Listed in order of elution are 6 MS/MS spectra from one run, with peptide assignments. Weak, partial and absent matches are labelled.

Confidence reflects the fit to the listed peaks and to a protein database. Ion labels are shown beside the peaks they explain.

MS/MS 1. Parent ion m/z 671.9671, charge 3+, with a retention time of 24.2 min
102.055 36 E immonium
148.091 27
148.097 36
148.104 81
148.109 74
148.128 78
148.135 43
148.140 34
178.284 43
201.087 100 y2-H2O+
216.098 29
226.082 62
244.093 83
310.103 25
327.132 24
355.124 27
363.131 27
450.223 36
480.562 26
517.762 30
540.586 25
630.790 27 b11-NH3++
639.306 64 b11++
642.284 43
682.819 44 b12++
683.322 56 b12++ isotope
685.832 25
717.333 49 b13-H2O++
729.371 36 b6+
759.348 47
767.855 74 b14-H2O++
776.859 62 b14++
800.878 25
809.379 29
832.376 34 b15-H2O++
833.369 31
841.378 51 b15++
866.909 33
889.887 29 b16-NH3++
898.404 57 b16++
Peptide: MTRKPDSM(ox)VTNSSTENEA [0.80]; alternatively M(ox)TRKPDSMVTNSSTENEA [0.10]
Same sequence; the site is what is uncertain.
Observed mass: 2012.879 Da

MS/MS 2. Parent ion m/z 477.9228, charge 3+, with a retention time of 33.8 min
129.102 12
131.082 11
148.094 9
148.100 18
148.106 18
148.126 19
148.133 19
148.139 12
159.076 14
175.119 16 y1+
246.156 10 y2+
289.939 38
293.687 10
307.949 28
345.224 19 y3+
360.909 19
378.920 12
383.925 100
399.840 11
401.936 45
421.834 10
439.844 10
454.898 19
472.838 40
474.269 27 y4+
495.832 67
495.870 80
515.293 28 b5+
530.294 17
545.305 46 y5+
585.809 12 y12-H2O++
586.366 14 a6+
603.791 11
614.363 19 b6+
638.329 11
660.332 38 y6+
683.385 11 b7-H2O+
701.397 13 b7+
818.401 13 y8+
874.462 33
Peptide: SRLASVSADAEVAR [0.99]
Matched intensity: 28%
Observed mass: 1430.747 Da

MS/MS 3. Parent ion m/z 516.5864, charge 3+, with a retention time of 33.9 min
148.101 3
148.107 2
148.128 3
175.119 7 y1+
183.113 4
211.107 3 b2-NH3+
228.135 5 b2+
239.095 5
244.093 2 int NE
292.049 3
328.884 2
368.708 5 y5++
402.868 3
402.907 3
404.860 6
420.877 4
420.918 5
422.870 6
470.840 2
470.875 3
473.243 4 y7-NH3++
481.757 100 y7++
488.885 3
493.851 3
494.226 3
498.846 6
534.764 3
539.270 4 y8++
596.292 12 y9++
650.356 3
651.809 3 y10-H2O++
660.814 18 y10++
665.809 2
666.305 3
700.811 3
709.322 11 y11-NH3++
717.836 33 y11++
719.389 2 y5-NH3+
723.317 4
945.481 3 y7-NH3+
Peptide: INENDPEYIRER [0.99]
Matched intensity: 71%
Observed mass: 1546.737 Da

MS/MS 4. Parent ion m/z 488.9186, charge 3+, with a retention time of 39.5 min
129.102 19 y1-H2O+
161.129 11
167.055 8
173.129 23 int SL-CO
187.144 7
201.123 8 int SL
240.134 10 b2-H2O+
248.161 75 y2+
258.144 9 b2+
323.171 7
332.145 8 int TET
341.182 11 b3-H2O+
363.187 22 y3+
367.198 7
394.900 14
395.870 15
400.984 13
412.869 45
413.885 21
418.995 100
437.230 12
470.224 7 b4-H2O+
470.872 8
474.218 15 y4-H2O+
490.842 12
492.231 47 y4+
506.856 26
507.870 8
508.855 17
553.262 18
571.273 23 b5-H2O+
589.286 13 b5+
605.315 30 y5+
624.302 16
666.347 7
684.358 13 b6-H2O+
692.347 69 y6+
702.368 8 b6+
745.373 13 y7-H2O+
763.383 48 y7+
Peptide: EKTETLASLEDTK [0.99]
Matched intensity: 56%
Observed mass: 1463.734 Da

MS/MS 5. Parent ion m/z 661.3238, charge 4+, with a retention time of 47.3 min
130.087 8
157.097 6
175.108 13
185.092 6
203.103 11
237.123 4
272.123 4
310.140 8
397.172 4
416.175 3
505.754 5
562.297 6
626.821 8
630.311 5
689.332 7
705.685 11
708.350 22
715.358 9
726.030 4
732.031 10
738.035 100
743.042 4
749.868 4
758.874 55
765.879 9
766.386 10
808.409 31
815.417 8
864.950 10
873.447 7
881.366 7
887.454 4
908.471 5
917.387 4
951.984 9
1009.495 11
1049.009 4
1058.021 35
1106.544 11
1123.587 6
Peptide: no peptide assigned
Observed mass: 2641.266 Da

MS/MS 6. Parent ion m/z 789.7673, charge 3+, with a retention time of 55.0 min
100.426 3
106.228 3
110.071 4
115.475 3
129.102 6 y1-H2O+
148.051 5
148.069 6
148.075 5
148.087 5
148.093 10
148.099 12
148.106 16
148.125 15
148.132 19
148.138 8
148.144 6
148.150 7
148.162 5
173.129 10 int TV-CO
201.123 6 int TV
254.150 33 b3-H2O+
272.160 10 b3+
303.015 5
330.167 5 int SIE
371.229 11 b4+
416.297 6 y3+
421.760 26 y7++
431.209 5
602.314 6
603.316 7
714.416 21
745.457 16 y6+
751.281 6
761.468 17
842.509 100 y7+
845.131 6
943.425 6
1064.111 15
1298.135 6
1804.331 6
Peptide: ATVVLNIKDENDNVPSIEIRK [0.90]
Matched intensity: 49%
Observed mass: 2366.280 Da

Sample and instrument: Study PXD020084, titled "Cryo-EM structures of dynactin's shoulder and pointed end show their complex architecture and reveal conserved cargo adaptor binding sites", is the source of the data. The sample originates from Homo sapiens. Structural study of the dynactin complex combining cryo-EM with crosslinking mass spectrometry to build models of the shoulder and pointed end. Purified dynactin was crosslinked with BS3, digested, and crosslinked peptides were enriched by strong cation exchange and size exclusion chromatography fractionation before LC-MS/MS; crosslinks support subunit assignment. Sample details: run type: fraction series; material: purified dynactin complex from brain; treatment: BS3 crosslinking; dose: 1.5 mM BS3; time: 2 hours crosslinking at 4 °C; extract: strong cation exchange crosslink enrichment; fraction: SCX fractions 18-19. Cleaved with trypsin. Which instrument? Orbitrap Fusion Lumos.